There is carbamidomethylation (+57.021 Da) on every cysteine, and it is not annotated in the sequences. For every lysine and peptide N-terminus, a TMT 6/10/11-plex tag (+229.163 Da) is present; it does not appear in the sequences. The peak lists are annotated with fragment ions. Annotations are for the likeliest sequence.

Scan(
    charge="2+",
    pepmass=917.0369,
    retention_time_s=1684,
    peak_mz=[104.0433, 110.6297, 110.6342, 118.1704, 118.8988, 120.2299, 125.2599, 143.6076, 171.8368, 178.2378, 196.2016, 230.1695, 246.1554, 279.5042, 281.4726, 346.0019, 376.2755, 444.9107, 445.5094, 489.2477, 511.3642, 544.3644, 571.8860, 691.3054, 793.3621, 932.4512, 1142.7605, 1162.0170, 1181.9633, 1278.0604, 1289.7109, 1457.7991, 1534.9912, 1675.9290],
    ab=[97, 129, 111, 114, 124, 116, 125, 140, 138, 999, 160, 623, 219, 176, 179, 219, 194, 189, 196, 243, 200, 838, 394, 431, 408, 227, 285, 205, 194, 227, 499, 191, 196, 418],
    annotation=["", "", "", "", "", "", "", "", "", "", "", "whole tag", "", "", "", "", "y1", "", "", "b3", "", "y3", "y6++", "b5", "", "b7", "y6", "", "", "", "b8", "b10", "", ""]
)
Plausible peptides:
#1 GSDSDQLKPAK (98%)
Modified residues: only the fixed ones | Calculated mass: 1832.0612 Da | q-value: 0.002 | Protein match: Electron transfer flavoprotein-ubiquinone oxidoreductase (ETFDH, U5Q9M7) | Location: 490-500 | Protein's organism: Felis catus | Measured neutral mass: 1832.059 Da | Order not shown by the fragments: G1-D3, S4-D5, Q6-L7, P9-A10

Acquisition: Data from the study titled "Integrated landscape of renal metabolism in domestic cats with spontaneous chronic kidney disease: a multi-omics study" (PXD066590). The sample was obtained from Felis catus. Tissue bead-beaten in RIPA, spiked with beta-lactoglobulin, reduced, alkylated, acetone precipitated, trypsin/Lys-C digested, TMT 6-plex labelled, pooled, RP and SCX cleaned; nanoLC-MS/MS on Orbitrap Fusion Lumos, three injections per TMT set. Recorded for this sample: material: kidney cortex. Digestion: trypsin. The spectra were recorded on Orbitrap Fusion Lumos.